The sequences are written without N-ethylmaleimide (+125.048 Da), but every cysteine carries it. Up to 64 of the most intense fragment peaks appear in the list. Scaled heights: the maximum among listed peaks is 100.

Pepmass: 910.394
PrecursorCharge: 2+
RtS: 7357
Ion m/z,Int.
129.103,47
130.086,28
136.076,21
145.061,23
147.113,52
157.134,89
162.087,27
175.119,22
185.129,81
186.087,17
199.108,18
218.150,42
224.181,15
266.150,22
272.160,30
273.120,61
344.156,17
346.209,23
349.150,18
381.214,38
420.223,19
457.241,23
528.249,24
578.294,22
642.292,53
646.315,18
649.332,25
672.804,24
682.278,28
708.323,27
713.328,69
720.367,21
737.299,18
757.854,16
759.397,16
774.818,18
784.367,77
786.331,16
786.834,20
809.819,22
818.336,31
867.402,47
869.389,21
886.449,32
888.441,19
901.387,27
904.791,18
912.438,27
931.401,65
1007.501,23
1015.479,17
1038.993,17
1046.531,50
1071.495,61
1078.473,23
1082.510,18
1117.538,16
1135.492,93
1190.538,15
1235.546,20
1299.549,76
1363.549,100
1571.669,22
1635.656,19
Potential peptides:
- ALSGQCGFM[+15.9949]AANM[+15.9949]YAK: 0.99
Bond coverage: 13 of 15
Observed mass: 1818.773 Da
Residues the ladder does not order: A1-L2, G4-Q5
Explained peaks: y1-H2O (129.103), y1-NH3 (130.086), immonium Y (136.076), int(SG) (145.061), y1 (147.113), a2 (157.134), b2 (185.129), int(GQ) (186.087), y2 (218.150), b3 (272.160), int(SGQ) (273.120), y3 (381.214), b5 (457.241), y4 (528.249), y5-CH4SO (578.294), y5 (642.292), y6-CH4SO (649.332), y11^2 (682.278), y6 (713.328), y7-CH4SO (720.367), y13^2 (774.818), y7 (784.367), y14-CH4SO^2 (786.331), y14-CH4SO^2 iso1 (786.834), y14-NH3^2 (809.819), y14^2 (818.336), y8-CH4SO (867.402), prec-H2O^2 (901.387), y8 (931.401), y10-CH4SO (1071.495), y9 (1078.473), y10 (1135.492), y11-CH4SO (1299.549), y11 (1363.549), y14-CH4SO (1571.669), y14 (1635.656)

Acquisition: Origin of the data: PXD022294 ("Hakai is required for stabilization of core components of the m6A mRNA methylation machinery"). Organism(s): Drosophila melanogaster. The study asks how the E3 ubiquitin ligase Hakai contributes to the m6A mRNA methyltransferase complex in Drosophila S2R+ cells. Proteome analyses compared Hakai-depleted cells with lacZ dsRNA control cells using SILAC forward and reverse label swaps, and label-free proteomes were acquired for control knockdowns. The sample: strain: S2R+; material: cells; genotype: control knockdown (lacZ dsRNA). Enzyme used for proteolysis: trypsin. Recorded with HCD fragmentation (instrument: Q Exactive Plus).